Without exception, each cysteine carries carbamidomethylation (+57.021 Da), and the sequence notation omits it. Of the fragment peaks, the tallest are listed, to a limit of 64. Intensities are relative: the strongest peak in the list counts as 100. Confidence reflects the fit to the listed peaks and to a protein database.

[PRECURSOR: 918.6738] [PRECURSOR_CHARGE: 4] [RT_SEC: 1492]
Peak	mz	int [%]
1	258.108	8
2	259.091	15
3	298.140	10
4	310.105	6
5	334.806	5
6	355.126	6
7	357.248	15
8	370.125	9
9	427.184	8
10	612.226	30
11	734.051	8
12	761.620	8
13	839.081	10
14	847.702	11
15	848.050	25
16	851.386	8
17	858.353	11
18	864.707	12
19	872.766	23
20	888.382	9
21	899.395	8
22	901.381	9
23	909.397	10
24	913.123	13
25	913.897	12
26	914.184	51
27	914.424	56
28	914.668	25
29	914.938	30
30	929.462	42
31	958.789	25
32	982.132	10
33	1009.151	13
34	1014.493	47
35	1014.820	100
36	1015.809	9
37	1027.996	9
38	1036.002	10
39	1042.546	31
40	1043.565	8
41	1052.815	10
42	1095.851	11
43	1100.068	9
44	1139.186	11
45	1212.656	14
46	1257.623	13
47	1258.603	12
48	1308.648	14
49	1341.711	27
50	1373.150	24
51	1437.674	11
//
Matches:
1. QEEENPAEETGEEKQDTQEKEGILPERAEEAK isolated at M+1, 0.85
Formula: C150H240N42O65; Monoisotopic mass: 3669.6766 Da; Share of listed intensity explained: 46%; Backbone bonds with an ion: 10 of 31; Taxon: Homo sapiens
Labelled peaks:
ion	m/z
y8	929.462
y9	1042.546
y11	1212.656
y12	1341.711
y18(2+)	1036.002
y19(2+)	1100.068
y22(2+)	1257.623
y26(3+)	982.132
y27(3+)	1014.493
b2	258.108
b3-17	370.125
b5-18	612.226
p-17(4+)	914.184
internal PAE	298.140
internal PAEE	427.184
y27(3+) M+1	1014.820

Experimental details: Origin (species): Homo sapiens. The sample: clinical group: rheumatoid arthritis; material: CD14+ monocytes; treatment: tocilizumab; time: 4 months; method: LC-MS/MS Q Exactive. Protease for the digest: trypsin. The experiment used HCD for fragmentation.